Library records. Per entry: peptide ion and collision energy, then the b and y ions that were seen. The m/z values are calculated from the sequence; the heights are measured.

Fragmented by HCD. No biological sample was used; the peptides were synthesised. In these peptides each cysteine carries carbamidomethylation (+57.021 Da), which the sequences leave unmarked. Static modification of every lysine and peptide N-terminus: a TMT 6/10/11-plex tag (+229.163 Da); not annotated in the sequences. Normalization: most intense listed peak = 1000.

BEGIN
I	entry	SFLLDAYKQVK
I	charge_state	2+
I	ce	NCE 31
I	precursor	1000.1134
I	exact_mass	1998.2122
# m/e	Int.	Annotation
317.202	90	b1
376.276	700	y1
464.271	160	b2
475.344	170	y2
577.355	350	b3
597.884	1000	y6++
603.403	160	y3
690.439	270	b4
762.945	230	b9++
805.466	780	b5
812.479	250	b10++
842.016	130	y10++
876.503	340	b6
960.661	220	y4
1039.566	100	b7
1123.724	120	y5
1194.761	650	y6
1309.788	320	y7
1396.824	160	b8
1422.872	300	y8
1623.951	90	b10
END

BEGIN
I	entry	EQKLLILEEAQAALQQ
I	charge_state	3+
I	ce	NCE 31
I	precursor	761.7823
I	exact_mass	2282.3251
# m/e	Int.	Annotation
147.076	230	y1
275.135	180	y2
359.213	10	b1
388.219	60	y3
422.768	20	b3++
459.256	30	y4
535.852	100	b5++
592.394	330	b6++
648.936	280	b7++
713.458	360	b8++
777.979	650	b9++
813.498	550	b10++
877.527	770	b11++
899.038	30	y14++
913.045	1000	b12++
948.564	1000	b13++
1005.106	110	b14++
1069.135	50	b15++
1070.697	20	b5
1183.781	60	b6
1296.865	30	b7
END

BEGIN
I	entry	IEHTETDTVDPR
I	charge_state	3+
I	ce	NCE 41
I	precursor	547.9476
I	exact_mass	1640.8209
# m/e	Int.	Annotation
175.119	300	y1
272.172	1000	y2
305.182	160	b3++
343.254	70	b1
355.705	100	b4++
420.227	50	b5++
470.750	20	b6++
472.297	340	b2
528.264	60	b7++
587.315	10	y5
609.356	130	b3
710.403	20	b4
839.446	20	b5
1055.521	10	b7
END